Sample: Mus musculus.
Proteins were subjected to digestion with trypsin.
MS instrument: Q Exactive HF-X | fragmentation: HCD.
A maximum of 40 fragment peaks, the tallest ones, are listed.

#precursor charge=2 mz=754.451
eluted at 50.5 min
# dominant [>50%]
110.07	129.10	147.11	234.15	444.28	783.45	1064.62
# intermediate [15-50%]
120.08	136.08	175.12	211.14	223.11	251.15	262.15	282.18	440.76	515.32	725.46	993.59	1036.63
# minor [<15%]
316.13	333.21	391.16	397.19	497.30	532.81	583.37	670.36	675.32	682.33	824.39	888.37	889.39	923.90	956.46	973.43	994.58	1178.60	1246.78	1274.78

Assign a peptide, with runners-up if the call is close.
NRTQGIIPLAPISK [near certain]

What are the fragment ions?
129.10 (y(1)-H2O) | 147.11 (y(1)) | 211.14 (internal IP) | 234.15 (y(2)) | 282.18 (internal PLA) | 440.76 (b(8) 2+) | 444.28 (y(4)) | 497.30 (b(9) 2+) | 515.32 (y(5)) | 532.81 (b(10) 2+) | 670.36 (b(6)) | 725.46 (y(7)) | 783.45 (b(7)) | 993.59 (b(9)) | 1036.63 (a(10)) | 1064.62 (b(10)) | 1274.78 (b(12))